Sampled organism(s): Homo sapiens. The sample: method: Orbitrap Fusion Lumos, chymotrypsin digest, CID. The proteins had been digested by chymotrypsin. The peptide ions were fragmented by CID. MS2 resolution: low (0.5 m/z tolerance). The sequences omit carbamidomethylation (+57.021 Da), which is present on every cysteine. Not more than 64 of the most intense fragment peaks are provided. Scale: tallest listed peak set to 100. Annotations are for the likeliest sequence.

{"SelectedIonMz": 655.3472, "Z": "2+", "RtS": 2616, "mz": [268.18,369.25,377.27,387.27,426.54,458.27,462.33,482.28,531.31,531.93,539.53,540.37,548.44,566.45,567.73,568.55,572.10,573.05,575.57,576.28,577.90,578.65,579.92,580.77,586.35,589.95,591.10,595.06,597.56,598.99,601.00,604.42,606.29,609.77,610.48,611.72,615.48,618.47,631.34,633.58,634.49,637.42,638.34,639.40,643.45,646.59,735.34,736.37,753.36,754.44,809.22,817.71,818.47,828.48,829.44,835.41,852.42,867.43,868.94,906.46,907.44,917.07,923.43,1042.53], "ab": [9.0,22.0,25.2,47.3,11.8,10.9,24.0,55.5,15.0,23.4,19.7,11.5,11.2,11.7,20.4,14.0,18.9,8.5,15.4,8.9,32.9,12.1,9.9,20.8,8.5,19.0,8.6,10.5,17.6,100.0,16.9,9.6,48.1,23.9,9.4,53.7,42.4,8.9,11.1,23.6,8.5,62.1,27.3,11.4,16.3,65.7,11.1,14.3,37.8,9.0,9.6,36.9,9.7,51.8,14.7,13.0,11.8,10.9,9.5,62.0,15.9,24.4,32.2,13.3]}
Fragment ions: y4+ 387.27, y5+ +A 458.27, y8+ +RDV 828.48, y10+ +VD 1042.53, b2+ +[Gln->pyro-Glu]-QR 268.18, b4+ +VD 482.28, b5+ +R 638.34, b6+ +D 753.36, b7+ +V 852.42, b8+ +A 923.43, y4-H2O+ 369.25, b6-H2O+ 735.34, b6-NH3+ 736.37, b7-NH3+ 835.41, b8-NH3+ 906.46, p-H2O++ 646.59, b5+ iso1 639.40, b6+ iso1 754.44, y8+ iso1 829.44, b8-NH3+ iso1 907.44
Best candidate: [Gln->pyro-Glu]-QRVDRDVAPGTL
Confidence: confident
Competing matches: none
Modifications: cyclisation to pyroglutamate on the N-terminus
Calculated monoisotopic mass: 1308.6786 Da
Error: +0.9 ppm
Matched intensity: 37%
Measured neutral mass: 1308.680 Da